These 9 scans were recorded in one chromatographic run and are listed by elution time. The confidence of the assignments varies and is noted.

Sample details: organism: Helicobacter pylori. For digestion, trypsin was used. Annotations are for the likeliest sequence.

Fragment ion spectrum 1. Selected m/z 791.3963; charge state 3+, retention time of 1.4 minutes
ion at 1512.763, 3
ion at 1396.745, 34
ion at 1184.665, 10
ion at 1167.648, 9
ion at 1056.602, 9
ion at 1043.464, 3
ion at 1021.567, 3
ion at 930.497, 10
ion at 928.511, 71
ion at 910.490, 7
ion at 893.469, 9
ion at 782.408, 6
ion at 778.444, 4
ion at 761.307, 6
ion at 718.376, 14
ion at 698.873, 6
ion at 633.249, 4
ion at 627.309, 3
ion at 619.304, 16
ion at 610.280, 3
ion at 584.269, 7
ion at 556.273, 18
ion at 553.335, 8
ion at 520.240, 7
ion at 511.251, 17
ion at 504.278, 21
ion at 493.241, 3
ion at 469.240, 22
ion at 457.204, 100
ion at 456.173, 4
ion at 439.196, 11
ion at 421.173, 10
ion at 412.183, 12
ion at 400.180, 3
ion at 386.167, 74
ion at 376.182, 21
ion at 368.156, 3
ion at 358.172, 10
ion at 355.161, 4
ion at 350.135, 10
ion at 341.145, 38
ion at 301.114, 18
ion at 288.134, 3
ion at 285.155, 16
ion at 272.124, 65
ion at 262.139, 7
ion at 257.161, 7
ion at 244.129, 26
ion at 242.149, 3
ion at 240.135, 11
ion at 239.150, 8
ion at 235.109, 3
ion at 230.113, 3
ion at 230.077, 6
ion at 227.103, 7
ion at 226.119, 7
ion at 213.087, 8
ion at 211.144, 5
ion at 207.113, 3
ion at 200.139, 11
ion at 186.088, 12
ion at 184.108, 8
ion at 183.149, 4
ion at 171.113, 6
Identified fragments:
262.139 → y2
376.182 → y3
504.278 → y4
619.304 → y5
718.376 → y6
928.511 → y8
1056.602 → y9
1184.665 → y10
1396.745 → y12
698.873 → y12²⁺
272.124 → b2
386.167 → b3
457.204 → b4
556.273 → b5
627.309 → b6
910.490 → y8-H2O
368.156 → b3-H2O
439.196 → b4-H2O
610.280 → b6-NH3
244.129 → a2
358.172 → a3
171.113 → int. AV
183.149 → int. PI-CO
186.088 → int. NA
207.113 → int. SF-CO
211.144 → int. PI
213.087 → int. DP
230.077 → int. DN
235.109 → int. SF
242.149 → int. AVA
257.161 → int. QK
285.155 → int. NAV
301.114 → int. DNA
341.145 → int. PDQ
350.135 → int. SFD
400.180 → int. DNAV
421.173 → int. ASFD
456.173 → int. DPDQ
469.240 → int. PDQK
553.335 → int. PIVDK
Call: [Carbamidomethyl]-VDNAVASFDPDQKPIVDKNDK
Reliability: moderate

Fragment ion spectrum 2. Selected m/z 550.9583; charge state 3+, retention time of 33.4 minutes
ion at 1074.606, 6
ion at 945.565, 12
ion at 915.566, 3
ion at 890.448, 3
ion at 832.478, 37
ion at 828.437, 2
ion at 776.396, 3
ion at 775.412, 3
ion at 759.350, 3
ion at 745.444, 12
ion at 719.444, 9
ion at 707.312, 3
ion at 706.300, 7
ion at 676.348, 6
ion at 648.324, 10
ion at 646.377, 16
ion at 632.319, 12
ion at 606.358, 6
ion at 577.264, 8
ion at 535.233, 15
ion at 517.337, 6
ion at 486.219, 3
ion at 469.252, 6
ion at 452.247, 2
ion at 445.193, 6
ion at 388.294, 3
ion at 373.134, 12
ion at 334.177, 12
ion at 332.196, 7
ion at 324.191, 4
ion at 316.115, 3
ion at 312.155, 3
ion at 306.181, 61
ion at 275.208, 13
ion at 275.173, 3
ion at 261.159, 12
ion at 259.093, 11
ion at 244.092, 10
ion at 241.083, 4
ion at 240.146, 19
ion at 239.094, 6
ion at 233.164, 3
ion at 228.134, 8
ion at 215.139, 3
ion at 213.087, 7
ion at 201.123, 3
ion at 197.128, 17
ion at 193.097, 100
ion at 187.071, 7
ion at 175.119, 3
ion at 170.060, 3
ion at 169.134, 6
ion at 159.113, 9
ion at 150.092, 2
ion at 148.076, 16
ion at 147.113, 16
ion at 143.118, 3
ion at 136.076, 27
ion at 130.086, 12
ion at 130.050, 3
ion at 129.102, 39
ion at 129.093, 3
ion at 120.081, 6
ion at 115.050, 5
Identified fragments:
147.113 → y1
275.208 → y2
388.294 → y3
517.337 → y4
646.377 → y5
745.444 → y6
832.478 → y7
945.565 → y8
1074.606 → y9
334.177 → b2
577.264 → b5
706.300 → b6
129.102 → y1-H2O
130.086 → y1-NH3
193.097 → a1
306.181 → a2
115.050 → int. GG
187.071 → int. GE
201.123 → int. LS
228.134 → int. LGG
241.083 → int. EE-H2O
244.092 → int. GGE
259.093 → int. EE
316.115 → int. GEE
373.134 → int. GGEE
445.193 → int. SVEE
136.076 → immonium Y
Call: [Carbamidomethyl]-YLGGEELSVEEIKK
Reliability: moderate

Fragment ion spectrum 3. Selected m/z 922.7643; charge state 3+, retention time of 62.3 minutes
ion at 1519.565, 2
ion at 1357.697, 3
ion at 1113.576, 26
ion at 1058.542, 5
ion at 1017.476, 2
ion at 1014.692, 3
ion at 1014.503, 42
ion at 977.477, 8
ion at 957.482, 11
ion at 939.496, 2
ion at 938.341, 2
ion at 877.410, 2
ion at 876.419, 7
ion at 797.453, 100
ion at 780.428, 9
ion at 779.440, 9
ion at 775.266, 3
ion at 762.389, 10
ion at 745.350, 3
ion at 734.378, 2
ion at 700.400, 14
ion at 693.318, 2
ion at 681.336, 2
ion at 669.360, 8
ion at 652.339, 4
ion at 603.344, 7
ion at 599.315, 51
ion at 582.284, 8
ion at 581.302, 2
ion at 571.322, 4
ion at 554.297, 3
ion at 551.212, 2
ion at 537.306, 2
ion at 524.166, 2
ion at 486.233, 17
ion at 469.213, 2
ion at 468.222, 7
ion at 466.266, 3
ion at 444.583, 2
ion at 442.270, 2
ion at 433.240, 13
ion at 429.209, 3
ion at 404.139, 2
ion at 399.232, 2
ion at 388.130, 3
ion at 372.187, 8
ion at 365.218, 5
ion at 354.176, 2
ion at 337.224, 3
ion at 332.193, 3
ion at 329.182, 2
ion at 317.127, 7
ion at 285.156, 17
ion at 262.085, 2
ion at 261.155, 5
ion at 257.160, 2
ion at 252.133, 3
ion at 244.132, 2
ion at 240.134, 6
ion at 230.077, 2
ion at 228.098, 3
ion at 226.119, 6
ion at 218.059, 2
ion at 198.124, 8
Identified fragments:
261.155 → y2
332.193 → y3
433.240 → y4
603.344 → y6
700.400 → y7
797.453 → y8
399.232 → y8²⁺
957.482 → y9
1014.503 → y10
1113.576 → y11
285.156 → b2
372.187 → b3
486.233 → b4
599.315 → b5
762.389 → b6
876.419 → b7
977.477 → b8
244.132 → y2-NH3
779.440 → y8-H2O
780.428 → y8-NH3
354.176 → b3-H2O
468.222 → b4-H2O
469.213 → b4-NH3
581.302 → b5-H2O
582.284 → b5-NH3
745.350 → b6-NH3
1017.476 → b9-NH3
257.160 → a2
571.322 → a5
218.059 → int. GC[Carbamidomethyl]
252.133 → int. PPG
262.085 → int. C[Carbamidomethyl]T
317.127 → int. VGC[Carbamidomethyl]
365.218 → int. PPGL
429.209 → int. NSNI
466.266 → int. PPGLT
537.306 → int. PPGLTA
554.297 → int. PGLTAN
Call: [Carbamidomethyl]-LNSNIYNTGDC[Carbamidomethyl]TGSVVGC[Carbamidomethyl]PPGLTANK
Reliability: moderate

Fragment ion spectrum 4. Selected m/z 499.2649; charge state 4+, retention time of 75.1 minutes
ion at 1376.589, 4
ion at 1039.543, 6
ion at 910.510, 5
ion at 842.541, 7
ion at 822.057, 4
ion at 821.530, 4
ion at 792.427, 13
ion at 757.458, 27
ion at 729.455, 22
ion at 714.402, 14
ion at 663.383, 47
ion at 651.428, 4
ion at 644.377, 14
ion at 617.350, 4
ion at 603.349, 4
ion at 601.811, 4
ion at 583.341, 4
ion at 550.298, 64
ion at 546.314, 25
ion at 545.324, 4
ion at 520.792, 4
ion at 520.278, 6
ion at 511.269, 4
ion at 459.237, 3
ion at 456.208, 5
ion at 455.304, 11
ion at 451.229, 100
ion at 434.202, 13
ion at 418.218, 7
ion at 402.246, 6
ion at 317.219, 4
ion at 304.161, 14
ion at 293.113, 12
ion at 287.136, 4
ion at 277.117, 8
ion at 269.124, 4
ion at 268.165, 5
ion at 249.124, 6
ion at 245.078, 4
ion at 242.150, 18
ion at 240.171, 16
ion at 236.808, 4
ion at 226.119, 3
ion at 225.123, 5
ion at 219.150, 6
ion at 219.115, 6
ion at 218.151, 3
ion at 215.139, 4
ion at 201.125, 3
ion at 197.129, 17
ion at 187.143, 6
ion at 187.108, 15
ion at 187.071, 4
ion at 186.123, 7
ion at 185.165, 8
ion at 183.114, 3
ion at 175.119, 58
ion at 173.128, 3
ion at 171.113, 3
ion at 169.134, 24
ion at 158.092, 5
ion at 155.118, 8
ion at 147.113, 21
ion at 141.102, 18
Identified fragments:
175.119 → y1
304.161 → y2
451.229 → y3
226.119 → y3²⁺
550.298 → y4
663.383 → y5
792.427 → y6
455.304 → b3
651.428 → b5
910.510 → b8
1039.543 → b9
520.278 → b9²⁺
601.811 → b10²⁺
158.092 → y1-NH3
287.136 → y2-NH3
434.202 → y3-NH3
219.150 → b3-H2O²⁺
511.269 → b9-H2O²⁺
169.134 → int. PV-CO
197.129 → int. PV
245.078 → int. DE
249.124 → int. FE-CO
277.117 → int. FE
293.113 → int. EY
456.208 → int. PVGSD
Call: [Carbamidomethyl]-RKLPVGSDEYELVFER
Reliability: low
Other candidates: RK[Carbamidomethyl]LPVGSDEYELVFER, very low

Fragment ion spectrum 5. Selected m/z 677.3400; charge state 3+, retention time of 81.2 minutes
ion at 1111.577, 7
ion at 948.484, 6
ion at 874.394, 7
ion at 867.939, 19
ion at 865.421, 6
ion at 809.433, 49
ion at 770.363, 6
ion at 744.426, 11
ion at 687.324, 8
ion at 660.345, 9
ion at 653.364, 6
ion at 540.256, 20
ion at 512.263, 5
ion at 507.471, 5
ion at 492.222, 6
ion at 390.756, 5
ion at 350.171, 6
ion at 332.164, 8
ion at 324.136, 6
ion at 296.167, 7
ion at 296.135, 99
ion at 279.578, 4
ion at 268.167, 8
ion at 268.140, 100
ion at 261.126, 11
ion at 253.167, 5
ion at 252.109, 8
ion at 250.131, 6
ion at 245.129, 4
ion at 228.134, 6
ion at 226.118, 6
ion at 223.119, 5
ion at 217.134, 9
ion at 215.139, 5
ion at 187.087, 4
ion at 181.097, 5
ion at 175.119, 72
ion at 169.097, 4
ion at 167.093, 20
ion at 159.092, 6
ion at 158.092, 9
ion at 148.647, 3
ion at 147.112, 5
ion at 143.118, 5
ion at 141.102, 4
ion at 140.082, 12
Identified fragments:
175.119 → y1
809.433 → y6
867.939 → y13²⁺
296.135 → b2
540.256 → b4
687.324 → b5
158.092 → y1-NH3
1111.577 → y8-NH3
770.363 → b6-H2O
167.093 → a1
268.140 → a2
512.263 → a4
217.134 → int. PF-CO
226.118 → int. PQ
245.129 → int. PF
Call: [Carbamidomethyl]-HTPFFTNYRPQFYVR
Reliability: very low
Other candidates: H[Carbamidomethyl]TPFFTNYRPQFYVR, very low

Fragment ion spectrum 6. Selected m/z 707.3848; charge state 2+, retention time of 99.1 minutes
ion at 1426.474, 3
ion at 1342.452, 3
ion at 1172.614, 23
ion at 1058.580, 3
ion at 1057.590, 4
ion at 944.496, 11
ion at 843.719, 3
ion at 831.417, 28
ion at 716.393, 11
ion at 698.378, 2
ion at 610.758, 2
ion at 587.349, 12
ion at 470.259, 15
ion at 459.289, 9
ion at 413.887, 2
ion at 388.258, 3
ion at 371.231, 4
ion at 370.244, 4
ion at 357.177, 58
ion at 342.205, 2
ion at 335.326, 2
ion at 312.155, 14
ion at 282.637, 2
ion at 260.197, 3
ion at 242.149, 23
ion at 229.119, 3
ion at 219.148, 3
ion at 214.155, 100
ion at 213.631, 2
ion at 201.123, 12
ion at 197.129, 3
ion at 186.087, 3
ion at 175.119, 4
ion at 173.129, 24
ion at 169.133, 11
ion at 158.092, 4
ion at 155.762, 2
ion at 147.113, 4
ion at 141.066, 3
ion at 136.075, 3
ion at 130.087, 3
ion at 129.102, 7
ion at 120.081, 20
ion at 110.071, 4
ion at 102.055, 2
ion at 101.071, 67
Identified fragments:
147.113 → y1
260.197 → y2
388.258 → y3
459.289 → y4
587.349 → y6
716.393 → y7
831.417 → y8
944.496 → y9
1057.590 → y10
1172.614 → y11
242.149 → b2
357.177 → b3
470.259 → b4
698.378 → b6
129.102 → y1-H2O
130.087 → y1-NH3
370.244 → y3-H2O
371.231 → y3-NH3
101.071 → a1
214.155 → a2
201.123 → int. ID-CO
229.119 → int. ID
102.055 → immonium E
Call: [Carbamidomethyl]-AIDLIDEGAAQLK
Reliability: moderate

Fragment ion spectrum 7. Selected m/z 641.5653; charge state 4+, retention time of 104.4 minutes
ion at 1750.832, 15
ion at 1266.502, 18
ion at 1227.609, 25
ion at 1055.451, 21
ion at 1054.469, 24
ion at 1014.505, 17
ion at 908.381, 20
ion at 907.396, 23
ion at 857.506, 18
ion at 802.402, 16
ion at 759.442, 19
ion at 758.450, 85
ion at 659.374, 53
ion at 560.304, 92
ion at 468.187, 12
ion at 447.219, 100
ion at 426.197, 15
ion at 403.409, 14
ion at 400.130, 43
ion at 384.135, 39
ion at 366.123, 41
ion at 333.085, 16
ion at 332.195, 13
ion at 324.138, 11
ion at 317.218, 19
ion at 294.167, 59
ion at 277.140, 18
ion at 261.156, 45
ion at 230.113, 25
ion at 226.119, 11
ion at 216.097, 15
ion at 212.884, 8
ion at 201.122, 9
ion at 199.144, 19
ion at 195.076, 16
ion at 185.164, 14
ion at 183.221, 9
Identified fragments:
261.156 → y2
332.195 → y3
447.219 → y4
560.304 → y5
659.374 → y6
758.450 → y7
857.506 → y8
294.167 → b2
802.402 → b6
1227.609 → b10
277.140 → b2-NH3
199.144 → int. VV
333.085 → int. DC[Carbamidomethyl]G
426.197 → int. PNVD
Call: HRPFYTPNVDC[Carbamidomethyl]GDFVVVIN[Deamidated]ANK
Reliability: high

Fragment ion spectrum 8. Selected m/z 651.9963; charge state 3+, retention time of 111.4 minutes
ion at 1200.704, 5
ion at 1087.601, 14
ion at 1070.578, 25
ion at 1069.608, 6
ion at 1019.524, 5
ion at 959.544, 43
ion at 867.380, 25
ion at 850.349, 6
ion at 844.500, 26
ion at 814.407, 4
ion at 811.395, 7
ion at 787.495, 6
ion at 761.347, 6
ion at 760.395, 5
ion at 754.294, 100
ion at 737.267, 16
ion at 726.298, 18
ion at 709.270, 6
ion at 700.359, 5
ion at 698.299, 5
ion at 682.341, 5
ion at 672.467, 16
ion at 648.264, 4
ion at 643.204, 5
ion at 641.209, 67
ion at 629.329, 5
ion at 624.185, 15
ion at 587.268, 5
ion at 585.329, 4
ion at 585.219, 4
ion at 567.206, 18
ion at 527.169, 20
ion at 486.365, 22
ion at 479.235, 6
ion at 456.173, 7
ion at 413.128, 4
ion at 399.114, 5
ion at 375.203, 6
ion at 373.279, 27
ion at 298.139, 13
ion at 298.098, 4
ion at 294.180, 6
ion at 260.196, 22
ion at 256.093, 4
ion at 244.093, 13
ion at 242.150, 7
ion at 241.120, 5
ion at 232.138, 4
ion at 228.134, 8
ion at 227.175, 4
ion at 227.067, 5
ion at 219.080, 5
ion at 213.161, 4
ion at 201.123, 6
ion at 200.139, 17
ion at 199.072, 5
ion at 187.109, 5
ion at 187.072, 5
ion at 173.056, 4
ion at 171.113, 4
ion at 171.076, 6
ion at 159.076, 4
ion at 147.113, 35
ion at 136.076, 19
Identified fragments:
147.113 → y1
260.196 → y2
373.279 → y3
486.365 → y4
672.467 → y6
787.495 → y7
959.544 → y9
1087.601 → y10
413.128 → b3
527.169 → b4
641.209 → b5
754.294 → b6
867.380 → b7
1070.578 → y10-NH3
624.185 → b5-NH3
737.267 → b6-NH3
850.349 → b7-NH3
726.298 → b13-NH3²⁺
173.056 → int. N[Deamidated]G
187.109 → int. SV
200.139 → int. NL-CO
213.161 → int. VI
227.175 → int. LL
228.134 → int. NL
242.150 → int. LQ
244.093 → int. QN[Deamidated]
298.098 → int. C[Carbamidomethyl]H
479.235 → int. HNNL
Call: DC[Carbamidomethyl]HNNLLQN[Deamidated]GDSVILIK
Reliability: very high

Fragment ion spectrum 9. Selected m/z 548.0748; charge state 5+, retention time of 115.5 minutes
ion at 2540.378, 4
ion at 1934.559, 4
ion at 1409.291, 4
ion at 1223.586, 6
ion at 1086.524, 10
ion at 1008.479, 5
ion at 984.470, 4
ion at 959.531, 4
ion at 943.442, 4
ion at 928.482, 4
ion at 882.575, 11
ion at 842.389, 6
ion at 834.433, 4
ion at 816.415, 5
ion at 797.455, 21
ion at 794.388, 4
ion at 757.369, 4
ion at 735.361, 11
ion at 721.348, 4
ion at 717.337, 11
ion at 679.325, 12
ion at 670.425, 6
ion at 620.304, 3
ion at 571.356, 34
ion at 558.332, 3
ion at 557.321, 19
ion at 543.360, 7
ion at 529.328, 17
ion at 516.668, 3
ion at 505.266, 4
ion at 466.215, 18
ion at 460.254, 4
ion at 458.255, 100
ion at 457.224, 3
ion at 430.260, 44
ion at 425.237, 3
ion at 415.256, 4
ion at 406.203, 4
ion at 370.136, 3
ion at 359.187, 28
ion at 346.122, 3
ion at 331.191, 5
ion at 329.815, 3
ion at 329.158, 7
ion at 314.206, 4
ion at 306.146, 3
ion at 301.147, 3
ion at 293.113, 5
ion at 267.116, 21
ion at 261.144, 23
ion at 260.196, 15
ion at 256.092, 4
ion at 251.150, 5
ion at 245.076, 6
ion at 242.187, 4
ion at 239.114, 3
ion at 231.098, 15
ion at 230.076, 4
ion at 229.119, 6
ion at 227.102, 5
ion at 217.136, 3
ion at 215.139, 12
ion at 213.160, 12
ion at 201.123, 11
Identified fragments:
260.196 → y2
620.304 → y5
757.369 → y6
1086.524 → y9
1223.586 → y10
359.187 → b3
458.255 → b4
557.321 → b5
242.187 → y2-H2O
331.191 → a3
430.260 → a4
529.328 → a5
230.076 → int. N[Deamidated]GG
346.122 → int. TDE
Call: RAMVVN[Deamidated]GGGTDEIVLHDITHAC[Carbamidomethyl]ELK
Reliability: high